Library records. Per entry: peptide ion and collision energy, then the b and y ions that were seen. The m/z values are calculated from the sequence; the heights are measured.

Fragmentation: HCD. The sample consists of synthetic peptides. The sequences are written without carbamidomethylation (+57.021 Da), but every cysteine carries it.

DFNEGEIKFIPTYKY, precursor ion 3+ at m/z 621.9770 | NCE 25
(182.081,5) y_1
(263.103,23) b_2
(310.176,9) y_2
(336.174,37) y_5(2+)
(377.146,6) b_3
(392.716,2) y_6(2+)
(467.219,4) b_8(2+)
(473.239,4) y_3
(506.188,4) b_4
(530.297,3) y_8(2+)
(540.753,9) b_9(2+)
(574.287,5) y_4
(586.839,5) y_9(2+)
(597.295,4) b_10(2+)
(651.361,1) y_10(2+)
(671.340,100) y_5
(679.871,25) y_11(2+)
(692.252,4) b_6
(744.393,20) y_12(2+)
(784.424,5) y_6
(801.414,96) y_13(2+)
(805.336,5) b_7
(931.492,8) y_7
(933.431,6) b_8
(1080.500,22) b_9
(1193.584,4) b_10

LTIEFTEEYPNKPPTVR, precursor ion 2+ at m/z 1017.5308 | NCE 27
(175.119,12) y_1
(215.139,10) b_2
(274.187,2) y_2
(328.223,3) b_3
(457.266,12) b_4
(472.288,9) y_4
(536.301,2) y_9(2+)
(569.341,100) y_5
(604.334,4) b_5
(665.344,2) y_11(2+)
(697.436,6) y_6
(705.382,3) b_6
(715.867,6) y_12(2+)
(789.402,16) y_13(2+)
(811.478,4) y_7
(834.424,3) b_7
(853.923,14) y_14(2+)
(908.531,77) y_8
(910.465,15) y_15(2+)
(960.989,6) y_16(2+)
(963.467,9) b_8
(1071.595,32) y_9
(1126.530,8) b_9
(1200.637,20) y_10
(1329.680,14) y_11
(1430.727,20) y_12
(1465.721,2) b_12
(1562.774,1) b_13
(1577.796,10) y_13
(1706.838,4) y_14
(1859.943,1) b_16

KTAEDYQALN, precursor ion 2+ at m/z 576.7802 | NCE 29
(133.061,91) y_1
(230.150,1) b_2
(246.145,29) y_2
(301.187,1) b_3
(317.182,4) y_3
(354.664,3) b_6(2+)
(418.693,27) b_7(2+)
(430.230,5) b_4
(454.211,19) b_8(2+)
(510.753,1) b_9(2+)
(545.257,10) b_5
(708.320,14) b_6
(836.378,35) b_7
(907.416,100) b_8
(1020.500,48) b_9

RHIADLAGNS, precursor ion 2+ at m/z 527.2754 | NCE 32
(106.050,5) y_1
(220.093,12) y_2
(277.114,3) y_3
(294.167,10) b_2
(297.161,42) b_5(2+)
(353.703,44) b_6(2+)
(389.222,23) b_7(2+)
(407.251,19) b_3
(417.733,19) b_8(2+)
(474.754,7) b_9(2+)
(478.288,15) b_4
(593.315,100) b_5
(706.399,59) b_6
(777.437,59) b_7
(834.458,77) b_8
(948.501,9) b_9

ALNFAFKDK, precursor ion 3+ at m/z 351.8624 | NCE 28
(147.113,12) y_1
(185.128,19) b_2
(262.140,26) y_2
(269.155,3) y_4(2+)
(299.171,7) b_3
(304.674,5) y_5(2+)
(378.208,24) y_6(2+)
(390.235,29) y_3
(435.229,24) y_7(2+)
(446.240,3) b_4
(491.771,10) y_8(2+)
(537.303,53) y_4
(608.340,100) y_5
(755.409,40) y_6
(869.452,15) y_7

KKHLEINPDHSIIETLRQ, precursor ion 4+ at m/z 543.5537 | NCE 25
(129.102,54) b_2(2+)
(147.076,100) y_1
(318.695,15) b_5(2+)
(375.237,31) b_6(2+)
(380.222,23) y_6(2+)
(404.888,23) b_10(3+)
(416.262,8) y_3
(432.259,38) b_7(2+)
(433.898,54) b_11(3+)
(471.593,69) b_12(3+)
(509.288,46) b_13(3+)
(512.611,15) y_13(3+)
(517.309,54) y_4
(538.298,15) b_9(2+)
(552.302,31) b_14(3+)
(606.828,23) b_10(2+)
(639.006,15) y_16(3+)
(646.352,92) y_5
(650.344,46) b_11(2+)
(654.849,54) y_11(2+)
(675.713,31) b_17(3+)
(681.704,23) y_17(3+)
(706.886,54) b_12(2+)
(711.870,31) y_12(2+)
(759.436,85) y_6
(763.428,8) b_13(2+)
(768.412,23) y_13(2+)
(827.949,15) b_14(2+)

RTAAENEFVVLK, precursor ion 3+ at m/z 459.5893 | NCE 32
(147.113,44) y_1
(200.619,1) b_4(2+)
(229.670,1) y_4(2+)
(258.156,5) b_2
(260.197,55) y_2
(265.140,2) b_5(2+)
(303.205,1) y_5(2+)
(329.193,41) b_3
(359.265,40) y_3
(386.683,4) b_7(2+)
(400.230,100) b_4
(458.334,44) y_4
(529.273,62) b_5
(605.402,38) y_5
(615.828,1) b_11(2+)
(643.316,41) b_6
(734.445,10) y_6
(772.358,22) b_7
(848.488,8) y_7
(919.427,4) b_8
(1018.495,2) b_9
(1117.564,2) b_10